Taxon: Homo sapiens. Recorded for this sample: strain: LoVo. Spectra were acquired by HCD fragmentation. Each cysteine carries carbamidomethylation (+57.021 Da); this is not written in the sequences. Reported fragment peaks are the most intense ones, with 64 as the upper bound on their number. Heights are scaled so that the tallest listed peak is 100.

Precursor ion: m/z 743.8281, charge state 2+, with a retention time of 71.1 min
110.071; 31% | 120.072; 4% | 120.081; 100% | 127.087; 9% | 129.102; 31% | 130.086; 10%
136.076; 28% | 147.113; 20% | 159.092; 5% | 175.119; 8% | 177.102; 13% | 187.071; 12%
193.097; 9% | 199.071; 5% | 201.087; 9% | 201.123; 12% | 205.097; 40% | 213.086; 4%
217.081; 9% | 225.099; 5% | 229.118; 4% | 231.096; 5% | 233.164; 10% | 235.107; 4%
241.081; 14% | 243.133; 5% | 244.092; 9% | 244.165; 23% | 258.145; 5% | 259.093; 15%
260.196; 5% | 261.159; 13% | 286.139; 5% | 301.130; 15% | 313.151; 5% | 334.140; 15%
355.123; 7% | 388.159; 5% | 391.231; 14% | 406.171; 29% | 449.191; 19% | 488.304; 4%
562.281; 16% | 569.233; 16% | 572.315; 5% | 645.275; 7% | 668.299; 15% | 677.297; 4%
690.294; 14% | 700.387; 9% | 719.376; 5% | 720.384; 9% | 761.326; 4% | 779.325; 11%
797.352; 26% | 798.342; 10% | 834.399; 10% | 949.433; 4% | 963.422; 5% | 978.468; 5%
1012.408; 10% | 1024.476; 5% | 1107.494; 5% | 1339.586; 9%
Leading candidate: FGEENIEVYHSY, 99%
Theoretical neutral mass: 1485.6412 Da | Error: +0.3 ppm | Backbone bonds with an ion: 8 of 11 | Protein match: Thioredoxin reductase 1, cytoplasmic (TXNRD1, Q16881) | Organism: Homo sapiens | Neutral mass: 1485.642 Da
Annotated peaks:
| m/z | ion |
|---|---|
| 406.171 | y3 |
| 569.233 | y4 |
| 668.299 | y5 |
| 797.352 | y6 |
| 1024.476 | y8 |
| 1339.586 | y11 |
| 205.097 | b2 |
| 334.140 | b3 |
| 388.159 | y3-H2O |
| 779.325 | y6-H2O |
| 177.102 | a2 |
| 187.071 | int GE |
| 201.123 | int EV-CO |
| 225.099 | int HS |
| 229.118 | int EV |
| 231.096 | int EE-CO |
| 241.081 | int EE-H2O |
| 243.133 | int IE |
| 244.092 | int EN |
| 259.093 | int EE |
| 301.130 | int YH |
| 110.071 | immonium H |
| 120.081 | immonium F |
| 136.076 | immonium Y |